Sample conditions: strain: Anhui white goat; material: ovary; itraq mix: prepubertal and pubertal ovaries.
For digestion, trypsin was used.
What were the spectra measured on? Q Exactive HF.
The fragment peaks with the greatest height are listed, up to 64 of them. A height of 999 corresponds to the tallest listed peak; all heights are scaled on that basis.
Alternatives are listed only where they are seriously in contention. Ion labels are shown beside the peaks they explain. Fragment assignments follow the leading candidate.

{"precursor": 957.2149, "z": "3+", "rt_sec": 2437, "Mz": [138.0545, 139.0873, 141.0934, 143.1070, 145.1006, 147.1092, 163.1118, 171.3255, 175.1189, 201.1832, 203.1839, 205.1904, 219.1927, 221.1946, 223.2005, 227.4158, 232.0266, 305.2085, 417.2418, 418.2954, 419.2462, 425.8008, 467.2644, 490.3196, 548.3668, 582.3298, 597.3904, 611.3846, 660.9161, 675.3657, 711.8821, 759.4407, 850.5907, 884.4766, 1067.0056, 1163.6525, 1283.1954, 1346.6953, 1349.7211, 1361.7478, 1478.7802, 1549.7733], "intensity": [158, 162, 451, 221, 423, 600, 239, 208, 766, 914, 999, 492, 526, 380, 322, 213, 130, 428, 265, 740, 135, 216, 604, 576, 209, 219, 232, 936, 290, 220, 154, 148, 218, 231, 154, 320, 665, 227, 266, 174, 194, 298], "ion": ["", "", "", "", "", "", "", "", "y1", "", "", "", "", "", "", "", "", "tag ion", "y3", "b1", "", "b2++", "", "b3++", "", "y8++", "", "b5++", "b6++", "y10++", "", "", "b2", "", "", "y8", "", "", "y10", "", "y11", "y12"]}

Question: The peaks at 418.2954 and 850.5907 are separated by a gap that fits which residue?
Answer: The gap is 432.2953, which matches lysine (K) with an iTRAQ 8-plex tag, residue mass 432.3003.

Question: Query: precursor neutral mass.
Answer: Using (m/z − 1.00728) × 3, the mass is 2868.623 Da.

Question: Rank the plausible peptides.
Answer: [iTRAQ8plex]-LK[iTRAQ8plex]ELEVAEGEGGK[iTRAQ8plex]AELER
Confidence: 0.99

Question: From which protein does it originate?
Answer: Hsp90 co-chaperone Cdc37 (CDC37, A0A452DMC5), residues 68 to 85.

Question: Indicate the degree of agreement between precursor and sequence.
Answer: The theoretical m/z is 957.2181, which gives an error of -3.3 ppm.

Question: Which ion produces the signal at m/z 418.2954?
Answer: The ion b1 gives the peak at m/z 418.2954; it corresponds to the first residue (L), charge 1+.

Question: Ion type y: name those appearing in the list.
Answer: y1, y3, y8, y10, y11 and y12.